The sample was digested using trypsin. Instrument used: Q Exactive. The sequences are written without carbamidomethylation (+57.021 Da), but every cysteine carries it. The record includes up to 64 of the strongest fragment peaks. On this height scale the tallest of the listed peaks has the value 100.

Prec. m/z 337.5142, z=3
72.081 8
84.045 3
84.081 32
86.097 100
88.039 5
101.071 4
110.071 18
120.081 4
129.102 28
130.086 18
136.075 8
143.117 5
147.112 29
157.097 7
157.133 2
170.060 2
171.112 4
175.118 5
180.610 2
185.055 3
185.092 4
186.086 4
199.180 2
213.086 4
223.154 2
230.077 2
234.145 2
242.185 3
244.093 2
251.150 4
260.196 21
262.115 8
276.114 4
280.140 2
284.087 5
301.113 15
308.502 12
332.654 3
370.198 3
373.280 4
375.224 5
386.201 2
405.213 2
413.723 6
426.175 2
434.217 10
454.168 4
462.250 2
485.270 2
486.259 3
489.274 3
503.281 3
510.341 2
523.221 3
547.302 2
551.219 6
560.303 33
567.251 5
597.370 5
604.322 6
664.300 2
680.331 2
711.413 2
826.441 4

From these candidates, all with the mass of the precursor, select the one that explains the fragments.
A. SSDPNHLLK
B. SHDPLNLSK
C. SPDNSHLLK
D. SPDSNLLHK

SPDNSHLLK, listed as C. Per candidate, the matched b and y ions number 5 for A, 5 for B, 10 for C and 7 for D.

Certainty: 99%
Peak labels: {"84.081": "immonium K-17", "86.097": "immonium L/I", "88.039": "immonium D", "110.071": "immonium H", "129.102": "y1-18", "130.086": "y1-17", "147.112": "y1", "157.097": "a2", "185.092": "b2", "213.086": "int. PD", "223.154": "int. HL-28", "230.077": "int. DN", "242.185": "y2-18", "251.150": "int. HL", "260.196": "y2", "308.502": "y8(3+)", "373.280": "y3", "405.213": "y7-17(2+)", "413.723": "y7(2+)", "454.168": "int. DNSH", "462.250": "y8(2+)", "510.341": "y4", "551.219": "int. PDNSH", "597.370": "y5", "664.300": "int. PDNSHL", "711.413": "y6", "826.441": "y7"}